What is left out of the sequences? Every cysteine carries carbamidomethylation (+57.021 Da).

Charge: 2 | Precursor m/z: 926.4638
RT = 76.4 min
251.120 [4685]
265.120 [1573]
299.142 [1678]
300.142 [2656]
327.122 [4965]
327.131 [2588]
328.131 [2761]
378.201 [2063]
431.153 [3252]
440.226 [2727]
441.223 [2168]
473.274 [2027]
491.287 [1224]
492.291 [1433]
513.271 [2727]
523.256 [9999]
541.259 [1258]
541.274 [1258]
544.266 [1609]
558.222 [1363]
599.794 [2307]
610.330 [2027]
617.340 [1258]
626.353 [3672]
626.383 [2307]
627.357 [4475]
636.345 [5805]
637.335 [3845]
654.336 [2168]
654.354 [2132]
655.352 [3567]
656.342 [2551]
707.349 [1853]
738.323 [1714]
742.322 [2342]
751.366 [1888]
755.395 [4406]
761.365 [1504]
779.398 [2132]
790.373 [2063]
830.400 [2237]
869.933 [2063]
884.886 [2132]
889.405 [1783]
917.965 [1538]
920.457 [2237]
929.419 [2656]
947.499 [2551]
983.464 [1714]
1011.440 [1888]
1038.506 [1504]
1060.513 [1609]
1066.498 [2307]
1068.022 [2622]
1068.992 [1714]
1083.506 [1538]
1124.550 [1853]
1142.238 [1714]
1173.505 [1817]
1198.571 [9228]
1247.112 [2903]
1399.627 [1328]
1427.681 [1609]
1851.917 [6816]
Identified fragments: a2 (299.142), b2 (327.131), b3 (440.226), int YLTI (491.287), a4 (513.271), b4-18 (523.256), b4 (541.259), y10(2+) (599.794), b5-18 (636.345), b5 (654.354), y11(2+) (656.342), prec-17(2+) (917.965), y9-18 (1083.506), y10 (1198.571), prec (1851.917)
Best hit: YYLTIPIDVYHEQTP (0.90)
Modifications: none; Calculated monoisotopic mass: 1850.9091 Da; Error: +2.1 ppm; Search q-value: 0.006; From protein: Hypothetical lipoprotein (Fjoh_0008, A5FP15); Position in protein: 158-172; Order not shown by the fragments: P6-P15

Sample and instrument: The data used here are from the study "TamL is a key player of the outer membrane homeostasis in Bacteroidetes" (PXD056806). Origin (species): Flavobacterium johnsoniae. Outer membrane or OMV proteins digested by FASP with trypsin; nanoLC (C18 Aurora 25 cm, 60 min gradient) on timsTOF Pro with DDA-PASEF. Protease for the digest: trypsin. Measured on timsTOF Pro.